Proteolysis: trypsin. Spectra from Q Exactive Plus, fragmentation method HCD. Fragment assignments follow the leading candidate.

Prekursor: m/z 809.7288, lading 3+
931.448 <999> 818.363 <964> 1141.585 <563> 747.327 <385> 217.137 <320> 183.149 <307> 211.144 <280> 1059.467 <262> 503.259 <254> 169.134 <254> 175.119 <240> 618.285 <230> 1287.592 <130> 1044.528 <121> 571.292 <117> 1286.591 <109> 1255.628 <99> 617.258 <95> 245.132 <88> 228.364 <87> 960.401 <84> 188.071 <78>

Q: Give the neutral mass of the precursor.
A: Using (m/z − 1.00728) × 3, the mass is 2426.165 Da.

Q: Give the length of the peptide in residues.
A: The peptide is 22 residues long.

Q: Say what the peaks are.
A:
175.119	y1
503.259	y4
618.285	y5
747.327	y6
818.363	y7
931.448	y8
1044.528	y9
1141.585	y10
571.292	y10++
1255.628	y11
245.132	b2
617.258	b6
960.401	b9
1059.467	b10
1286.591	b12
217.137	a2
183.149	internal PL-CO
211.144	internal PL
1287.592	b12 M+1

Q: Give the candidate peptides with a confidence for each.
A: IMEGDALDDVINPLIAEDQAER (99%)